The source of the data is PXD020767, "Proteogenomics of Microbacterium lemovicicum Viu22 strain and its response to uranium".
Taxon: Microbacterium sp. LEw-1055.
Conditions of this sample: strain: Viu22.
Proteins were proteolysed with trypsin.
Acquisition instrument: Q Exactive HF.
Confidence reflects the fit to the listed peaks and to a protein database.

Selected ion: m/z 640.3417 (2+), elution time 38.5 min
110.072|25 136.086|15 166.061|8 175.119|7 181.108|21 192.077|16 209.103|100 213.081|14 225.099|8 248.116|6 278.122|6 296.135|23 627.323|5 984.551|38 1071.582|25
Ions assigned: 175.119 = y1+ +R, 984.551 = y9+, 1071.582 = y10+ +S, 209.103 = b2+ +AH, 296.135 = b3+ +S, 278.122 = b3-H2O+, 181.108 = a2+, 225.099 = HS internal, 110.072 = immonium H
Peptide call: AHSPEGLAQTLR
P(correct): 90%
Modified residues: none
Chemical formula: C54H90N18O18
Monoisotopic mass: 1278.6680 Da
Mass error: +0.6 ppm
Precursor neutral mass: 1278.669 Da
Stretches of unproven order: A1-H2, P4-L11